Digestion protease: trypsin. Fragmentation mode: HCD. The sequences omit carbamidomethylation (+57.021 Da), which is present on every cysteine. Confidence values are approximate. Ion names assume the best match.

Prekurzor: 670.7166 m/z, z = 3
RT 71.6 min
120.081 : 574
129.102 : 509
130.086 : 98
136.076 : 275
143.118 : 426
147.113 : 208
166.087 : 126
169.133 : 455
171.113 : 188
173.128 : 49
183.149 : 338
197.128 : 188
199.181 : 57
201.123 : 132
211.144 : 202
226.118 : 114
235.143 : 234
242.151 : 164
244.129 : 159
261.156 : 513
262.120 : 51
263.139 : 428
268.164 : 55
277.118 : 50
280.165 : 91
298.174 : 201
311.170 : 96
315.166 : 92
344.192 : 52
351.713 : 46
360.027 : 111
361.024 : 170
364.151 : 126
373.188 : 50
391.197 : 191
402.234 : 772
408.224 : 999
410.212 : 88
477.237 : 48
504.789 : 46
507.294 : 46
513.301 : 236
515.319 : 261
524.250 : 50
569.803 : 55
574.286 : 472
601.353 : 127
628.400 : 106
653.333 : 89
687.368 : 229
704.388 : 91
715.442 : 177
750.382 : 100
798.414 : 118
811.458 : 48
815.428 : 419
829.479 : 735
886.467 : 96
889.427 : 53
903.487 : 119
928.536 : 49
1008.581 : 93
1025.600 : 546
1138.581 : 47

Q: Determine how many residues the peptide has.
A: The peptide is 19 residues long.

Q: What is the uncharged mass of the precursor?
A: Applying (m/z − 1.00728) × 3 yields 2009.128 Da.

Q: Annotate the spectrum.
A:
mz,ion
147.113,y1
402.234,y4
515.319,y5
628.400,y6
715.442,y7
829.479,y8
928.536,y9
1025.600,y10
513.301,y10^2
171.113,b2
268.164,b3
129.102,y1-H2O
130.086,y1-NH3
201.123,y2-NH3
811.458,y8-H2O
1008.581,y10-NH3
504.789,y10-NH3^2
143.118,a2
280.165,int(PIS-H2O)
298.174,int(PIS)
311.170,int(PVN)
315.166,int(NSI)
364.151,int(SFE)
477.237,int(ISFE)
574.286,int(PISFE)
687.368,int(PISFEL)
120.081,imm F

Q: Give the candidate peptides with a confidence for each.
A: GIPISFELQPVNSIIPSAK - near certain, 99%

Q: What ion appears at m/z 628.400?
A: The signal at m/z 628.400 is annotated y6: the last 6 residues (IIPSAK), charge 1+.

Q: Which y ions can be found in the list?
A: y1, y4, y5, y6, y7, y8, y9 and y10.

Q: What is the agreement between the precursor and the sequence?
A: That is an error of +4.1 ppm, since the calculated m/z is 670.7139.

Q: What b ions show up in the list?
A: b2 and b3.